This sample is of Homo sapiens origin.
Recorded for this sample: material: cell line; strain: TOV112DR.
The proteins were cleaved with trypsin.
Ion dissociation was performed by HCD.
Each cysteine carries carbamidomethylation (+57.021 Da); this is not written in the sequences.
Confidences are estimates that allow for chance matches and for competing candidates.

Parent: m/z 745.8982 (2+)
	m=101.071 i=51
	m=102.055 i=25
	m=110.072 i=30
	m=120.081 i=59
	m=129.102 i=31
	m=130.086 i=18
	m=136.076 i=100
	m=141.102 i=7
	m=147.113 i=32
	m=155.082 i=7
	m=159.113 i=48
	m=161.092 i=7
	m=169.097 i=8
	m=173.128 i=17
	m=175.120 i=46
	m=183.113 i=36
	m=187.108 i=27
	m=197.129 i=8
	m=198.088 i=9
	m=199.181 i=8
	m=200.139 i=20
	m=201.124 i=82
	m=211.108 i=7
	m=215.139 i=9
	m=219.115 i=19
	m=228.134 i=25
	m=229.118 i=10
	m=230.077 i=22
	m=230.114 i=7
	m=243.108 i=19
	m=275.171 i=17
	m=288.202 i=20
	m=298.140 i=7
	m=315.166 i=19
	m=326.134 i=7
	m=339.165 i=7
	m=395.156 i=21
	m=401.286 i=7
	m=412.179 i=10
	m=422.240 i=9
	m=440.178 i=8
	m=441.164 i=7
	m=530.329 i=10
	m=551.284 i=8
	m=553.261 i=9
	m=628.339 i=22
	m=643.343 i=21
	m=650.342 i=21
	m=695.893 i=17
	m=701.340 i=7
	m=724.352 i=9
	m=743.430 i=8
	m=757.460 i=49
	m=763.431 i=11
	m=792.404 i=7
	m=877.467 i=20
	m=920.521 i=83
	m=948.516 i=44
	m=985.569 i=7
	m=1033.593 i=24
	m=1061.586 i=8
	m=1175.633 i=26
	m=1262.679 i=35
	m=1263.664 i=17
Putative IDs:
* SVQN[+0.9840]LANLVEFGAK: 35%
* SVQ[+0.9840]NLANLVEFGAK: 35%
* SVQNLANLVEFGAK selected as M+1: 25%
Protein: Ras GTPase-activating protein 1 (RASA1, P20936)
Position in protein: 936-949
Neutral mass: 1489.782 Da
Matched peaks, taking the likeliest candidate: {"101.071": "immonium Q", "102.055": "immonium E", "120.081": "immonium F", "129.102": "y_1-H2O", "130.086": "y_1-NH3", "147.113": "y_1", "159.113": "a_2", "169.097": "b_2-H2O", "187.108": "b_2", "200.139": "y_2-H2O", "201.124": "y_2-NH3", "275.171": "y_3", "298.140": "b_3-NH3", "315.166": "b_3", "412.179": "b_4-H2O", "422.240": "y_4", "551.284": "y_5", "650.342": "y_6", "763.431": "y_7", "877.467": "y_8", "948.516": "y_9", "1061.586": "y_10"}